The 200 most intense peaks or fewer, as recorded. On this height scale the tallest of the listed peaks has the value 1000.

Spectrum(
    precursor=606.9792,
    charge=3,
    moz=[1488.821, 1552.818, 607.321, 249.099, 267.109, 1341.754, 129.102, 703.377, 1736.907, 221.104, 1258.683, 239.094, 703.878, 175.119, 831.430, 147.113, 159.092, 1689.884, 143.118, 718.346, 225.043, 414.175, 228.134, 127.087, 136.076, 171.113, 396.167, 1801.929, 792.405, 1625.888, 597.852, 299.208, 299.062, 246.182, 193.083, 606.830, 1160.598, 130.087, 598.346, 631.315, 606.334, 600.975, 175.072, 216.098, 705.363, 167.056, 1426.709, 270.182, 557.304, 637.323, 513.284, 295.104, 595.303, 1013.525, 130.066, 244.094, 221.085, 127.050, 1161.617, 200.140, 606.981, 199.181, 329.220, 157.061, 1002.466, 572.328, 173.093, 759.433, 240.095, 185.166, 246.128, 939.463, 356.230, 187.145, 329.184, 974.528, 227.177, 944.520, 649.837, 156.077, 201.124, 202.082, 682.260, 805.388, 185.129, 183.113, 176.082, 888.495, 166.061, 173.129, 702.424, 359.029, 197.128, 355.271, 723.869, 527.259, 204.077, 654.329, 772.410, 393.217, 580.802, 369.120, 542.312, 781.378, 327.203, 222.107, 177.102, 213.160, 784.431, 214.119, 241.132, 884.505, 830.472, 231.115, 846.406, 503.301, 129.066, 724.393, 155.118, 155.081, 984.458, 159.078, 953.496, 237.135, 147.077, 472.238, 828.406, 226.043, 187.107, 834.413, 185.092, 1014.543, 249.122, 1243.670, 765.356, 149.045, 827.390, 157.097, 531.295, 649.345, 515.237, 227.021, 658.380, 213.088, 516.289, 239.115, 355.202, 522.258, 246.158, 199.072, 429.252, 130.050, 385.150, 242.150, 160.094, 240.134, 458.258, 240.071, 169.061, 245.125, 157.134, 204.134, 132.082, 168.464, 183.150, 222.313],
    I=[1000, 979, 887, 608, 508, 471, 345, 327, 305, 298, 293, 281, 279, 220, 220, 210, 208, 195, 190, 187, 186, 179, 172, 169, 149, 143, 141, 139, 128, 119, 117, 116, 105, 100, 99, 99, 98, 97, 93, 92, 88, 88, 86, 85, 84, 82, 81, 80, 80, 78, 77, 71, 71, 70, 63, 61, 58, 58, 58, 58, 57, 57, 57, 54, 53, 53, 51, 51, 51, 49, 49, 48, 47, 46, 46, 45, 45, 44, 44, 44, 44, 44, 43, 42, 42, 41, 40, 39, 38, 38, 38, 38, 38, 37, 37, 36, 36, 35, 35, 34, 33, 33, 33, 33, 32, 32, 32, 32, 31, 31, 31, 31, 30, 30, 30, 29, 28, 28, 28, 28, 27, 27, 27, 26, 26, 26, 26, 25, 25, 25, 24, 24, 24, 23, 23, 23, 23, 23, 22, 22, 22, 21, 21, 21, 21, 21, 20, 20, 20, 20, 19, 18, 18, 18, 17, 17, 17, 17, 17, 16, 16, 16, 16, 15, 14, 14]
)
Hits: {"EHFFGARPELLEM(ox)VK": "almost certain"}
PTMs: oxidation on M13; Molecular formula: C83H127N21O23S; Calculated mass: 1817.9134 Da; Error: +1.3 ppm; Cleavages seen: 9 of 14; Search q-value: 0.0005; From protein: Pyruvate dehydrogenase E1 component (aceE, Q59637); Residues: 330-344; Order not shown by the fragments: G5-R7, P8-L11
Assigned peaks: y1-18 129.102, y1-17 130.087, y1 147.113, a2 239.115, y2 246.182, b2-18 249.099, b2 267.109, y3-64 329.220, y3 393.217, b3-18 396.167, b3 414.175, y4-64 458.258, y4 522.258, y9-17^2+ 557.304, precursor-18^3+ 600.975, precursor^3+ 606.981, b11^2+ 649.345, y12^2+ 703.377, y12^2+ isotope 703.878, b7-18 827.390, b14-17^2+ 828.406, y8 974.528, y11 1258.683, y12-64 1341.754, b12 1426.709, y13-64 1488.821, y13 1552.818, y14-64 1625.888, y14 1689.884

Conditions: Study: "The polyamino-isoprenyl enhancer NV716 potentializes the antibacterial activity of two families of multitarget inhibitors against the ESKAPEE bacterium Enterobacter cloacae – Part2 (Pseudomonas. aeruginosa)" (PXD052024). Material from Pseudomonas aeruginosa BWHPSA046 was analysed. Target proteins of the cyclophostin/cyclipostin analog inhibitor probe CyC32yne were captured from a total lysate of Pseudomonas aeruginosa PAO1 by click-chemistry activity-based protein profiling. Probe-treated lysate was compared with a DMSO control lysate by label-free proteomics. Experimental condition: strain: PAO1; material: total cell lysate; extract: streptavidin enrichment of desthiobiotin-clicked proteins. Proteolytic enzyme: trypsin. Spectra were acquired on Q Exactive Plus. These are deconvoluted peaks, so an ion of higher charge, the precursor included, can appear at its 1+ m/z.